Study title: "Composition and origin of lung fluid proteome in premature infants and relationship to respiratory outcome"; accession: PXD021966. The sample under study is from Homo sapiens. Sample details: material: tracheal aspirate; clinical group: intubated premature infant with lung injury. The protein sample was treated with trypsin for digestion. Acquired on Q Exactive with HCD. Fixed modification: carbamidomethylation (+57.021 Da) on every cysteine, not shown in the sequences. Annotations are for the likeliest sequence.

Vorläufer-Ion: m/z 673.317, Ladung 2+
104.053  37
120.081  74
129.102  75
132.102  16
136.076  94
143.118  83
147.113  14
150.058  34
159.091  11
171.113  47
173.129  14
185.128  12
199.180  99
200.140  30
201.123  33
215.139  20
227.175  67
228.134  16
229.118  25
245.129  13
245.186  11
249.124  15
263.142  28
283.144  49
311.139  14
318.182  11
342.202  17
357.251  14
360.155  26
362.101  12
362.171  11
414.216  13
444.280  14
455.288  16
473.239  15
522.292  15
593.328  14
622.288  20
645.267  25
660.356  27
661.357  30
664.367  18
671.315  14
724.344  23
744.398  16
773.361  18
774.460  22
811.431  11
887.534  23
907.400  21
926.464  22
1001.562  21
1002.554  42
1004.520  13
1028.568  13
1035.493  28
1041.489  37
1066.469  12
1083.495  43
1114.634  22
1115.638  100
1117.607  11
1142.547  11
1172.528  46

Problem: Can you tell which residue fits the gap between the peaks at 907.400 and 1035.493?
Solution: gap=128.093; residue=lysine (K); residue mass=128.095

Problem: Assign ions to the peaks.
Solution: 150.058 = y_1 | 263.142 = y_2 | 622.288 = y_5 | 907.400 = y_8 | 1035.493 = y_9 | 311.139 = b_2 | 724.344 = b_6 | 1083.495 = b_9 | 245.129 = y_2-H2O | 360.155 = y_3-H2O | 1066.469 = b_9-NH3 | 283.144 = a_2 | 414.216 = internal KPGM | 473.239 = internal PFDL | 645.267 = internal PGMPFD | 104.053 = imm(M) | 120.081 = imm(F) | 136.076 = imm(Y)

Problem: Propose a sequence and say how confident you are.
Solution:
  YFKPGMPFDLM 0.99

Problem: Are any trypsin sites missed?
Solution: No missed sites.